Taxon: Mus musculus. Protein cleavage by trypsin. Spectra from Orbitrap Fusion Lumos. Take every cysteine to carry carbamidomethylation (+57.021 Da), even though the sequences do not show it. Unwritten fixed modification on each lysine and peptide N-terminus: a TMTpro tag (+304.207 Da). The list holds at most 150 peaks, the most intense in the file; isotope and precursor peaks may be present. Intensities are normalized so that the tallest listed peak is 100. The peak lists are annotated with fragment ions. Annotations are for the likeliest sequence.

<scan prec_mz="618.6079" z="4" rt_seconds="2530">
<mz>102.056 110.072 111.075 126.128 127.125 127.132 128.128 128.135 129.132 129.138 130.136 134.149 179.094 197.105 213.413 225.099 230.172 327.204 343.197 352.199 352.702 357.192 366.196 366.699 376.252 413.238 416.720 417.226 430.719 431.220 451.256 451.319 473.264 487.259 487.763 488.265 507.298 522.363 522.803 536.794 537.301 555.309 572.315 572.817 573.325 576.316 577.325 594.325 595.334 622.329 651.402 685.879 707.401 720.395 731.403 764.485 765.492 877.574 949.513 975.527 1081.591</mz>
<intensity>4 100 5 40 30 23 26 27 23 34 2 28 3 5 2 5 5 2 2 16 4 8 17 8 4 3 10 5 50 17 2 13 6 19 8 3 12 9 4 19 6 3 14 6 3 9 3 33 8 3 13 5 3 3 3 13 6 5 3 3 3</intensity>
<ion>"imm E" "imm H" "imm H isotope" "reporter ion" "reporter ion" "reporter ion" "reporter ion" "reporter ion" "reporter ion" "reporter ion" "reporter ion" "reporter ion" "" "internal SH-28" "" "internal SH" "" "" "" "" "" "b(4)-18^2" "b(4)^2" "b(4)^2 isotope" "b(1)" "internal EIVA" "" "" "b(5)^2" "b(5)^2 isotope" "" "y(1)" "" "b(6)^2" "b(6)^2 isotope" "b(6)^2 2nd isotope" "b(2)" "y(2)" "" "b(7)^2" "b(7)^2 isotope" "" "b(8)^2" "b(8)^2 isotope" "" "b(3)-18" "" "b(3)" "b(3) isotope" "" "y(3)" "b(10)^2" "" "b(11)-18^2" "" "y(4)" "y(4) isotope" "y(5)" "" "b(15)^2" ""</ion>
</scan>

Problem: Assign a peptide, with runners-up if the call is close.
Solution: {"AMSHEIVALNSHLLEAK": 0.99}

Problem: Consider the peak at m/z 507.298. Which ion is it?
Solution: mz=507.298; ion=b(2); description=the first 2 residues (AM), charge 1+